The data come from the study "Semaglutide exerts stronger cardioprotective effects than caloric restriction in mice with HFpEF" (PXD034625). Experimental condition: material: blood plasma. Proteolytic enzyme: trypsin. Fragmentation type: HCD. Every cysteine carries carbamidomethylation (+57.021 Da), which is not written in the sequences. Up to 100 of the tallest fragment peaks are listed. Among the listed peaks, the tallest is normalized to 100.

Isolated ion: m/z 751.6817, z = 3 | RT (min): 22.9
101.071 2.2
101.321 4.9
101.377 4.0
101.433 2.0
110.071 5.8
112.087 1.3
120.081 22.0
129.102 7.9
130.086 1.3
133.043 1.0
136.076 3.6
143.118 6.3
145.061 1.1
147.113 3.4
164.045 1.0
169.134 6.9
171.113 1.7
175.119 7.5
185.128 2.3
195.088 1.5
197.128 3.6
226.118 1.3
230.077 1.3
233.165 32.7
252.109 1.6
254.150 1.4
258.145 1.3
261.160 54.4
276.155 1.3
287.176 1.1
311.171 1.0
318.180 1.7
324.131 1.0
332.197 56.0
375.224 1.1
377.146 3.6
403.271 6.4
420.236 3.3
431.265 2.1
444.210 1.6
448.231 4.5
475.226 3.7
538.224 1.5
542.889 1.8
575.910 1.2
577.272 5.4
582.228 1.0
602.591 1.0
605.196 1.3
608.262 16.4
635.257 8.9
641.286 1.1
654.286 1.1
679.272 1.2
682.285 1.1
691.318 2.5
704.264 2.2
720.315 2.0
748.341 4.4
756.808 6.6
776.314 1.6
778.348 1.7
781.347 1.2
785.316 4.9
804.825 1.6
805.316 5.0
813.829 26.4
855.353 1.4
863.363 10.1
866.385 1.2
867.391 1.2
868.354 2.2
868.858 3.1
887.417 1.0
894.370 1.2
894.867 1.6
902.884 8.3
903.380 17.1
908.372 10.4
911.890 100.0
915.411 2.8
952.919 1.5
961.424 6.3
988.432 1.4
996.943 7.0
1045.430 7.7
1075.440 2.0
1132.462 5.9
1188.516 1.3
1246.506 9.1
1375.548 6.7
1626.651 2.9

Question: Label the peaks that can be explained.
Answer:
175.119  y1
475.226  y4
635.257  y5
748.341  y6
908.372  y7
1045.430  y8
1132.462  y9
1246.506  y10
1375.548  y11
756.808  y12^2+
785.316  y13^2+
1626.651  y14
813.829  y14^2+
863.363  y15^2+
911.890  y16^2+
961.424  y17^2+
641.286  y17^3+
996.943  y18^2+
261.160  b2
332.197  b3
431.265  b4
679.272  y11-H2O^2+
776.314  y13-H2O^2+
804.825  y14-H2O^2+
805.316  y14-NH3^2+
902.884  y16-H2O^2+
903.380  y16-NH3^2+
952.919  y17-NH3^2+
988.432  y18-NH3^2+
233.165  a2
403.271  a4
143.118  int. AV-CO
169.134  int. VP-CO
171.113  int. AV
185.128  int. LA
195.088  int. GH
197.128  int. VP
252.109  int. GGH
254.150  int. PVG
311.171  int. PVGG
324.131  int. GHE
448.231  int. PVGGH
577.272  int. PVGGHE
110.071  immonium H
112.087  immonium R-NH3
120.081  immonium F
133.043  immonium C(cam)

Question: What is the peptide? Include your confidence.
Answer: FLAVPVGGHENSHCICGNER (99%)